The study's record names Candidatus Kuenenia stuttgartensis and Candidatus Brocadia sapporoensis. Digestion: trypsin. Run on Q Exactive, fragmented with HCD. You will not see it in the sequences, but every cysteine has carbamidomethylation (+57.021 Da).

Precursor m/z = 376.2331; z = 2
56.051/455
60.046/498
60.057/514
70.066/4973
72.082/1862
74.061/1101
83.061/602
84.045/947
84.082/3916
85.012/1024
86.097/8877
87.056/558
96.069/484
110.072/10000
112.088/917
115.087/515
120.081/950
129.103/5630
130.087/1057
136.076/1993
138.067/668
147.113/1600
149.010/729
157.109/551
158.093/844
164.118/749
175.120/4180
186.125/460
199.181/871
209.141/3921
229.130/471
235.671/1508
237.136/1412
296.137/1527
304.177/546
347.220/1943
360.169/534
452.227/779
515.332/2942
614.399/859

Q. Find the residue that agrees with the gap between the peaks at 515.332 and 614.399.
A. The spacing of 99.067 matches valine (V), whose residue mass is 99.068.

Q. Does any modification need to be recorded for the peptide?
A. Negative.

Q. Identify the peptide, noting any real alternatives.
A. HVGVIAR (confidence 90%)

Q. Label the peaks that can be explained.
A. [(72.08, "imm(V)"), (86.10, "imm(L/I)"), (110.07, "imm(H)"), (112.09, "imm(R-NH3)"), (157.11, "y1-H2O"), (158.09, "y1-NH3"), (175.12, "y1"), (209.14, "a2"), (229.13, "y2-NH3"), (237.14, "b2"), (515.33, "y5"), (614.40, "y6")]

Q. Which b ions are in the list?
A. b2.

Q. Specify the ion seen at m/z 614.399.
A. m/z 614.399 is identified as y6, representing the last 6 residues (VGVIAR), charge 1+.

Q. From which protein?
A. GTPase Era (era, Q1Q2B5, Kuenenia stuttgartiensis), residues 259 to 265.

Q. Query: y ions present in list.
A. y1, y5 and y6.